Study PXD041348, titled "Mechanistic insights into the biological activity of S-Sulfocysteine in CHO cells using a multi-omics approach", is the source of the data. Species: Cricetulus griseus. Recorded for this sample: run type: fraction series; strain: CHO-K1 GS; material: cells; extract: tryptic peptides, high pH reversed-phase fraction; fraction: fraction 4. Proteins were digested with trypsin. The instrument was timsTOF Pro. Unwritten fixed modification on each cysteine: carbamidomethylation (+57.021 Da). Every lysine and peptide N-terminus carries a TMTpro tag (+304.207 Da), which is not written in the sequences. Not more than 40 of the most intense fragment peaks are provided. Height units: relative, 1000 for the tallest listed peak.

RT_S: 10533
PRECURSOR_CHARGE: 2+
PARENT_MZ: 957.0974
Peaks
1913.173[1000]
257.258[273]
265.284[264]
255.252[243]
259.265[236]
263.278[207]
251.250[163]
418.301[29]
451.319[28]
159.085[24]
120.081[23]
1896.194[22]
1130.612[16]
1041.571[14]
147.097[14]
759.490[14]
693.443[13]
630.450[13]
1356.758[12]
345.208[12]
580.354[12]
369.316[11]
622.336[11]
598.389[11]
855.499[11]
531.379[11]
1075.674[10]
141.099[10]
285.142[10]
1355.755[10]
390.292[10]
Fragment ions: 451.319 y1+, 598.389 y2+, 855.499 y4+, 418.301 b1+, 630.450 b3+, 1913.173 p+, 120.081 Imm-F
First choice: LVLDSIIWAFK
ID confidence: fairly confident
Calculated monoisotopic mass: 1912.1683 Da
Error: +6.2 ppm
Backbone bonds with an ion: 5 of 10
Observed mass: 1912.180 Da
Order not fixed by the main ion series: V2-L3, D4-I7, W8-A9